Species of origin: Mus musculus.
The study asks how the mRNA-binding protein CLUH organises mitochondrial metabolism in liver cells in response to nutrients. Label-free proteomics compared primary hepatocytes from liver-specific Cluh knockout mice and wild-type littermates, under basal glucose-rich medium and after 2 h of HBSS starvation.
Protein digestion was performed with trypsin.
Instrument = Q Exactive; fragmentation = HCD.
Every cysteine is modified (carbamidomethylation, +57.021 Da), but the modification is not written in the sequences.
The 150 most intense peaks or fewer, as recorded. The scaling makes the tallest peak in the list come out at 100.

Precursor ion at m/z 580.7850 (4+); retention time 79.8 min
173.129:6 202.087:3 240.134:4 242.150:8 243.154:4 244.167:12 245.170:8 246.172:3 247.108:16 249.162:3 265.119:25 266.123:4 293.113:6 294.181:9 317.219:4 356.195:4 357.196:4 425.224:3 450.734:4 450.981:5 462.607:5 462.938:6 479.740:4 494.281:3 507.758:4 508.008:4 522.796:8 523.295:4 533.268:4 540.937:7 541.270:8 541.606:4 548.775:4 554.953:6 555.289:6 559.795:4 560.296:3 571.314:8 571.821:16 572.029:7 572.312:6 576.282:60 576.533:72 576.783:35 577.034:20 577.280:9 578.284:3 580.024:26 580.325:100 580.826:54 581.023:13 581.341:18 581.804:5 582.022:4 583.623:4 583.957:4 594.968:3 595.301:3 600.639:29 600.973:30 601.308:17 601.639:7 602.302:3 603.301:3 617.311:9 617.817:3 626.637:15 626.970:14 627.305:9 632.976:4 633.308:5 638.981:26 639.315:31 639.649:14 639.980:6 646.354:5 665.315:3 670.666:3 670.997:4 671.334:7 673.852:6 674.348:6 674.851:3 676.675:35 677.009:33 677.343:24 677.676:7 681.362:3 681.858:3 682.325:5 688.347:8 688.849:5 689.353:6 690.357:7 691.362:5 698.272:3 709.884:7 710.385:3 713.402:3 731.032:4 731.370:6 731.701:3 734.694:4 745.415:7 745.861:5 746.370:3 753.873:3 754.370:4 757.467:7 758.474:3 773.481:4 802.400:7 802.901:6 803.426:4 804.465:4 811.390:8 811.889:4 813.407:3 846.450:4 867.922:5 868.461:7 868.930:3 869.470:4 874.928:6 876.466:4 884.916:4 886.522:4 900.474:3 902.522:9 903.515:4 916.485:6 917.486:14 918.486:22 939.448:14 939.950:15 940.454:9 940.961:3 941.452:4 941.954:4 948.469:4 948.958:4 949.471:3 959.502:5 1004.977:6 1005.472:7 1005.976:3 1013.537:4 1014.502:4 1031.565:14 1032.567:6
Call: EYLDHQSGRPRAIDQEMFK
How sure: high, 95%
Lower-ranked matches: none
Modifications: none
Molecular formula: C100H154N30O32S
Calculated monoisotopic mass: 2319.1066 Da
Mass error: +1.8 ppm
Bonds covered: 8 of 18
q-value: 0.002
Species: Mus musculus
Residues the ladder does not order: Q6-D14, Q15-E16, F18-K19
What each peak is: 265.12 a2, 266.12 a2 13C, 293.11 b2, 294.18 y2, 425.22 y3, 507.76 y17^4, 508.01 y17^4 13C, 554.95 y14^3, 555.29 y14^3 13C, 576.28 parent-H2O^4, 576.53 parent-NH3^4, 576.78 parent-NH3^4 13C, 577.03 parent-NH3^4 13C2, 577.28 parent-NH3^4 13C3, 600.64 y15^3, 600.97 y15^3 13C, 601.31 y15^3 13C2, 601.64 y15^3 13C3, 638.98 y16^3, 639.32 y16^3 13C, 639.65 y16^3 13C2, 639.98 y16^3 13C3, 676.68 y17^3, 677.01 y17^3 13C, 677.34 y17^3 13C2, 677.68 y17^3 13C3, 682.33 y5, 731.03 y18^3, 731.37 y18^3 13C, 731.70 y18^3 13C2, 753.87 b13-NH3^2, 754.37 b13-NH3^2 13C, 811.39 b14-NH3^2, 811.89 b14-NH3^2 13C, 874.93 b15-H2O^2, 939.45 b16-H2O^2, 939.95 b16-H2O^2 13C, 940.45 b16-H2O^2 13C2, 940.96 b16-H2O^2 13C3, 948.47 b16^2, 948.96 y16-H2O^2, 1004.98 b17-H2O^2, 1005.47 b17-H2O^2 13C, 1005.98 b17-H2O^2 13C2, 1014.50 y17^2